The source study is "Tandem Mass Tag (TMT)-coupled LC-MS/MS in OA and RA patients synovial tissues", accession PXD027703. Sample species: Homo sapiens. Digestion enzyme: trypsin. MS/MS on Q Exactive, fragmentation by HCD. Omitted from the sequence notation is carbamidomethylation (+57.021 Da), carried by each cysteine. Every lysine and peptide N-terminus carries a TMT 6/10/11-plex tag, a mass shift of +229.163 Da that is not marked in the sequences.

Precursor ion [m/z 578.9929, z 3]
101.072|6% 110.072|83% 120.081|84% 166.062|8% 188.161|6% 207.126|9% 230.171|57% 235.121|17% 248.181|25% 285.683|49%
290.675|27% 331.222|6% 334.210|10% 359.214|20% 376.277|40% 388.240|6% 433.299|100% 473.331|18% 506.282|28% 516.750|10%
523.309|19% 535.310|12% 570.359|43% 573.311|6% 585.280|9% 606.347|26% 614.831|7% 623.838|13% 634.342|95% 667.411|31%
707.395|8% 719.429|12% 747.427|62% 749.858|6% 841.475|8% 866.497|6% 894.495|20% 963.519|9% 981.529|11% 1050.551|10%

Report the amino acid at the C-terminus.
Lysine, K.

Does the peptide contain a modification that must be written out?
Nope.

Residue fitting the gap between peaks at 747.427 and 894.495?
The gap equals 147.068 and corresponds to phenylalanine (F), which has a residue mass of 147.068.

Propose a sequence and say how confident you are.
EFQLFSSPHGK, probability 99%

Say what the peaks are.
376.277,y1
433.299,y2
570.359,y3
285.683,y3 2+
667.411,y4
334.210,y4 2+
841.475,y6
359.214,b1
506.282,b2
634.342,b3
747.427,b4
894.495,b5
981.529,b6
963.519,b6-H2O
1050.551,b7-H2O
331.222,a1
606.347,a3
719.429,a4
866.497,a5
207.126,int. PH-CO
235.121,int. PH
101.072,imm(Q)
110.072,imm(H)
120.081,imm(F)
230.171,cleaved tag